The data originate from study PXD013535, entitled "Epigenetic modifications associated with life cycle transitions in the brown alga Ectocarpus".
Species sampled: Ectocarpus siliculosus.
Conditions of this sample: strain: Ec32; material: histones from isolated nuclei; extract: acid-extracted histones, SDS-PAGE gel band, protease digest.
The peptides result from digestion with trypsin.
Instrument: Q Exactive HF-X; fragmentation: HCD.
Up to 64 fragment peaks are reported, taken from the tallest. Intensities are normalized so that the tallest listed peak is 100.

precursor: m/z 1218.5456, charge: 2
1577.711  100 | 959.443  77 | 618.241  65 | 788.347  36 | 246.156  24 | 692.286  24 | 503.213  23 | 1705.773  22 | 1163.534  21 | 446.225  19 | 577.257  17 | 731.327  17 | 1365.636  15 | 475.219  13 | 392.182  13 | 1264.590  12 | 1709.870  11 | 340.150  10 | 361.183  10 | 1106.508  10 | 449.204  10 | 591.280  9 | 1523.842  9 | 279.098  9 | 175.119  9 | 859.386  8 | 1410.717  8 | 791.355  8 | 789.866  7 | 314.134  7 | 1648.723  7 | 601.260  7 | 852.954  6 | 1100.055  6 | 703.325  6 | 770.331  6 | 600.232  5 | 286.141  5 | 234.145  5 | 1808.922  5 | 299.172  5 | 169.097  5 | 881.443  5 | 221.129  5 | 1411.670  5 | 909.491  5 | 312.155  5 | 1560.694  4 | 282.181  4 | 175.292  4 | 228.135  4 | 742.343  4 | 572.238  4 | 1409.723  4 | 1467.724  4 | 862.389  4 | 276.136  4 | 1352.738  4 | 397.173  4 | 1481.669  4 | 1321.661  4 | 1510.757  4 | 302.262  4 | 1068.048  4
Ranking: {"[Gln->pyro-Glu]-QDLYDLGAPDTTGFPAVDTDDAR": "almost certain, 99%"}
PTMs: cyclisation to pyroglutamate on the N-terminus
Calculated mass: 2435.0765 Da
Mass error: +0.1 ppm
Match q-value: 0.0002
Source protein: Uncharacterized protein (Esi_0038_0115, D8LM09)
Neutral mass: 2435.077 Da
Residues whose order the peaks leave open: Q1-L3, P9-D10, T19-D20
Labelled peaks: int. AP at 169.097, y1 at 175.119, y2 at 246.156, int. YD at 279.098, int. DLG at 286.141, a3 at 312.155, int. PDT at 314.134, b3 at 340.150, y3 at 361.183, int. DLY at 392.182, int. YDLG at 449.204, a4 at 475.219, b4 at 503.213, y5 at 577.257, b5-H2O at 600.232, b5 at 618.241, y6 at 692.286, b6 at 731.327, b7-H2O at 770.331, b7 at 788.347, y7 at 791.355, b8 at 859.386, y8 at 862.389, y9 at 959.443, y10 at 1106.508, y11 at 1163.534, y12 at 1264.590, y13 at 1365.636, y15-NH3 at 1560.694, y15 at 1577.711, y17 at 1705.773